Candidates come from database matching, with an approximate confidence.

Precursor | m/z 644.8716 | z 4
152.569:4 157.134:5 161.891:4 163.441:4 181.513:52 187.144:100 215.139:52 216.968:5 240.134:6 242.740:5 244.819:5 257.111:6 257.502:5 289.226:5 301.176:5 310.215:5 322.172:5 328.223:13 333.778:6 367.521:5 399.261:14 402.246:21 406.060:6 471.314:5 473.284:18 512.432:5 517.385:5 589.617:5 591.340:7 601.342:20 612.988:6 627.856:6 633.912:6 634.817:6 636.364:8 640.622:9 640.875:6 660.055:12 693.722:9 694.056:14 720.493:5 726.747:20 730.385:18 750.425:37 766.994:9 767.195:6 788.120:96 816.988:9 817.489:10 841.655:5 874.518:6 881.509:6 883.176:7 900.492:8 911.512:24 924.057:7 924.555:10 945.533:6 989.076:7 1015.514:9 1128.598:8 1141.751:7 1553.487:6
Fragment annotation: 187.144 a2, 215.139 b2, 301.176 y5(2+), 310.215 b3-H2O, 328.223 b3, 399.261 b4, 402.246 y3, 473.284 y4, 591.340 y21(4+), 601.342 y5, 640.622 parent-NH3(4+), 640.875 parent-NH3(4+) M+1, 693.722 y18(3+), 694.056 y18(3+) M+1, 726.747 y19(3+), 730.385 y6, 750.425 y20(3+), 788.120 y21(3+), 874.518 b16(2+), 900.492 y8, 911.512 y16(2+), 924.057 b17(2+), 924.555 b17(2+) M+1, 1015.514 y9, 1128.598 y10
Proposed sequence: TILAVEKPLVQQKLDAVEQALNR
Estimated confidence: 99%
PTMs: none; Calculated monoisotopic mass: 2575.4697 Da; Mass error: -4.8 ppm; Share of listed intensity explained: 66%; Backbone bonds with an ion: 13 of 22; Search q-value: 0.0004; Order not shown by the fragments: T1-I2, E6-K7, P8-K13, L21-R23

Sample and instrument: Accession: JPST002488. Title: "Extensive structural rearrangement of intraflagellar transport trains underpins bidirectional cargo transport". The sample was prepared from Chlamydomonas reinhardtii. Experimental condition: strain: CC-4422 (dhc1b-3, mt+); genotype: dhc1b-3 temperature-sensitive dynein-2 heavy chain mutant; material: cilia; treatment: 34 °C for 10 hours, in situ DSSO cross-linking; medium: Tris-acetate-phosphate (TAP); extract: DSSO cross-linked peptides, size exclusion chromatography fraction; fraction: SEC A4. The digestion used trypsin. Recorded on Orbitrap Eclipse.